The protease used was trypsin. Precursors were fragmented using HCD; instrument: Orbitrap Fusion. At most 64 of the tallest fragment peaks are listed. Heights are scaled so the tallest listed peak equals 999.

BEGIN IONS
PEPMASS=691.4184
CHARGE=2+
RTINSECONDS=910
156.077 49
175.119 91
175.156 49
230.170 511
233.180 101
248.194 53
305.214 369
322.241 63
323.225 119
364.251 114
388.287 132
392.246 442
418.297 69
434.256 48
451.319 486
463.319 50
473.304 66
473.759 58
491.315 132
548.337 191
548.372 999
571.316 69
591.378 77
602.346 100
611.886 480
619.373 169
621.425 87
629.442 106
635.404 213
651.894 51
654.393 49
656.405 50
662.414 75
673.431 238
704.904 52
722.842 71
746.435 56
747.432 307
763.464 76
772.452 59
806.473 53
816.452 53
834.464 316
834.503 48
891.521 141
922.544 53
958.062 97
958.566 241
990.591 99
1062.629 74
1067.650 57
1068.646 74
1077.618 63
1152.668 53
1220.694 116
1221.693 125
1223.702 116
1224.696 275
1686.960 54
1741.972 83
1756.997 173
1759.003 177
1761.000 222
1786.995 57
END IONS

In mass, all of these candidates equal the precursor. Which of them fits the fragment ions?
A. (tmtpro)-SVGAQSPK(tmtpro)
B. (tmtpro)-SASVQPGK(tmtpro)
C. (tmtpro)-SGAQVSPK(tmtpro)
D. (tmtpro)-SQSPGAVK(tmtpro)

Candidate A, (tmtpro)-SVGAQSPK(tmtpro).

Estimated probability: 99%
Fragment assignments: y1 (451.319), y2 (548.372), y3 (635.404), y4 (763.464), y5 (834.503), y6 (891.521), y7 (990.591), b1 (392.246), b2 (491.315), b3 (548.337), b4 (619.373), b5 (747.432), b6 (834.464), y4-NH3 (746.435), b2-H2O (473.304), b6-H2O (816.452), a1 (364.251), a2 (463.319), a4 (591.378), a6 (806.473), cleaved tag (305.214)